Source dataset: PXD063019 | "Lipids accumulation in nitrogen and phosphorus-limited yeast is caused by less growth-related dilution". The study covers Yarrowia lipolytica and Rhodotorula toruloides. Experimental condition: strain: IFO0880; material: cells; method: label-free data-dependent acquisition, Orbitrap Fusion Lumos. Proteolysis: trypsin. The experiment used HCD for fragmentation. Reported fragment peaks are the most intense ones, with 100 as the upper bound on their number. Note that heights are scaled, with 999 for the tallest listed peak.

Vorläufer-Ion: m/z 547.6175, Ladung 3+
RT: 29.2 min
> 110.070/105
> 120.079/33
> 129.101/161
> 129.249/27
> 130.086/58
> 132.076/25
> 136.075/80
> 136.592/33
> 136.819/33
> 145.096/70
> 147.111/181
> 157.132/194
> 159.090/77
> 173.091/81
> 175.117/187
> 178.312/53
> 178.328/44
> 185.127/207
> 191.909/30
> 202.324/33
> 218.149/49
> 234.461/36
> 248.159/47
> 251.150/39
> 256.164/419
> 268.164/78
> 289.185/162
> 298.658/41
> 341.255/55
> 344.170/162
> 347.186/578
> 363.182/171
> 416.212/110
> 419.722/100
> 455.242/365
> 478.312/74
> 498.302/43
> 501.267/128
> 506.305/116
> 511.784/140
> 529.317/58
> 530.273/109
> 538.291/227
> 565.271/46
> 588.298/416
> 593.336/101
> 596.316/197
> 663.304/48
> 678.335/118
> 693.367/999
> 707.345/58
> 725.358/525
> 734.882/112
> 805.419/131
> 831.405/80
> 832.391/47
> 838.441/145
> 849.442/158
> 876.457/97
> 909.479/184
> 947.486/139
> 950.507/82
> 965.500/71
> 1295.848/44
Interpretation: ATLYNQTGVPPSHQK
Match probability: 99%
Molecular formula: C72H113N21O23
Error: -0.7 ppm
Share of listed intensity explained: 41%
Backbone bonds with an ion: 7 of 14
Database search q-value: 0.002
Neutral mass: 1639.831 Da
Order not shown by the fragments: A1-T2, Y4-Q6, G8-V9, P11-Q14
Peak annotations: 110.07 is imm H; 129.10 is y1-H2O; 130.09 is y1-NH3; 136.08 is imm Y; 145.10 is a2; 147.11 is y1; 173.09 is b2; 268.16 is b3-H2O; 298.66 is y5++; 347.19 is y6++; 588.30 is y11-NH3++; 596.32 is y5; 678.34 is y12++; 693.37 is y6; 734.88 is y13++; 831.41 is b8-H2O; 832.39 is b8-NH3; 849.44 is y8; 950.51 is y9